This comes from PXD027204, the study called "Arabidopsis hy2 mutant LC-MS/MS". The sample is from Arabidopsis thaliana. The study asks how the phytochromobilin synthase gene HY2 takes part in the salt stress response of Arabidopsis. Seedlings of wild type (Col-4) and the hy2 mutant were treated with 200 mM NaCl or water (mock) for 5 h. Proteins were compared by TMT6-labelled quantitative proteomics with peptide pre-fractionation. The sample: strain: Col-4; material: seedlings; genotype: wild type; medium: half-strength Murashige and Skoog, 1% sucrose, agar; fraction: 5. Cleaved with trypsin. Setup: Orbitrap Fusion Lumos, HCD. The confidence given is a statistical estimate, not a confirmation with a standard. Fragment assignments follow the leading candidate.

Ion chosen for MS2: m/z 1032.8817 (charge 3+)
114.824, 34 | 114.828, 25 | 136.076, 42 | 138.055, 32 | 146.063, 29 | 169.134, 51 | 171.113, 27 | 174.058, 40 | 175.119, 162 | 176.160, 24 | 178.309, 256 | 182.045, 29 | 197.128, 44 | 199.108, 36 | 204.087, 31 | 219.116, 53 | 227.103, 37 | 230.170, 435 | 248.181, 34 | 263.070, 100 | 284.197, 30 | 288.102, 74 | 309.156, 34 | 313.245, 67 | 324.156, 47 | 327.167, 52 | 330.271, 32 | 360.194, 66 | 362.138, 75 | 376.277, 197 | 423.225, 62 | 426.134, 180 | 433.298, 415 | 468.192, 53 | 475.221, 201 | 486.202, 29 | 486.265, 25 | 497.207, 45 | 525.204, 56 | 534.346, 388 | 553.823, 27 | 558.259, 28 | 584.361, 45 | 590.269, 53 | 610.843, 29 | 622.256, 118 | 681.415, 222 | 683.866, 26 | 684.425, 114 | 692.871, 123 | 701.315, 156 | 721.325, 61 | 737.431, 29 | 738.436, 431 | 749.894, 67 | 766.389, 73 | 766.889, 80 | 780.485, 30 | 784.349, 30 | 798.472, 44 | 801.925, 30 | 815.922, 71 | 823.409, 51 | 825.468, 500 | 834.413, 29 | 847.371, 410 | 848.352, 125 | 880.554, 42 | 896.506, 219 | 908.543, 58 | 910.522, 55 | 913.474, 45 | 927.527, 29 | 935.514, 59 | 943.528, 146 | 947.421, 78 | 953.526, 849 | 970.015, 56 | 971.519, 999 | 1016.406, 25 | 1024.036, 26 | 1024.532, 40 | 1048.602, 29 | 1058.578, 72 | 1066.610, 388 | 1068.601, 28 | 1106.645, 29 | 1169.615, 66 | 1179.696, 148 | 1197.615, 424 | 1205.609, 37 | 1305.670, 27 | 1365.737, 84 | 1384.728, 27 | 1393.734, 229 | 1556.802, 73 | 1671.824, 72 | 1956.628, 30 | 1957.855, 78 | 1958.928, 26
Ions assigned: y1 +K[TMT6plex] (376.277), y2 +G (433.298), y3 +T (534.346), y4 +F (681.415), y5 +G (738.436), y6 +S (825.468), y7 +A (896.506), y8 +G (953.526), y9 +L (1066.610), y10 +I (1179.696), b1 +[Acetyl]-M (174.058), b2 +N (288.102), b4 +PT (486.202), b6 +QK[TMT6plex] (971.519), b6++ (486.265), b8 +PE (1197.615), b10 +PV (1393.734), b11 +Y (1556.802), b12 +D (1671.824), y8-H2O (935.514), y9-H2O (1048.602), b4-H2O (468.192), a1 (146.063), a6 (943.528), a8 (1169.615), a10 (1365.737), internal PV-CO (169.134), internal LG (171.113), internal PV (197.128), internal PT (199.108), internal PE (227.103), internal DM[Oxidation] (263.070), internal ILG (284.197), internal PTQ-H2O (309.156), internal PEP (324.156), internal PTQ (327.167), internal PVY (360.194), internal DM[Oxidation]V (362.138), internal PEPV (423.225), internal YDM[Oxidation] (426.134), internal PVYD (475.221), internal VYDM[Oxidation] (525.204), internal K[TMT6plex]PE (584.361), internal PVYDM[Oxidation] (622.256), internal PTQK[TMT6plex] (684.425), internal PEPVYD (701.315), internal PVYDM[Oxidation]V (721.325), internal PTQK[TMT6plex]PE (910.522), imm(Y) (136.076), whole tag (230.170)
Candidates:
1. [Acetyl]-MNPTQK[TMT6plex]PEPVYDM[Oxidation]VILGASGFTGK[TMT6plex] | 0.99
Mods: acetylation on the N-terminus, a TMT 6/10/11-plex tag on K6, oxidation on M13 and a TMT 6/10/11-plex tag on K24
Elemental formula: C133[13C]8H224N30[15N]2O41S2
Precursor error: +5.0 ppm
Explained intensity: 74%
Cleavages seen: 18 of 23
Species: Arabidopsis thaliana
Neutral mass: 3095.623 Da
Stretches of unproven order: P3-T4, Q5-K6, P7-E8, P9-V10, M13-V14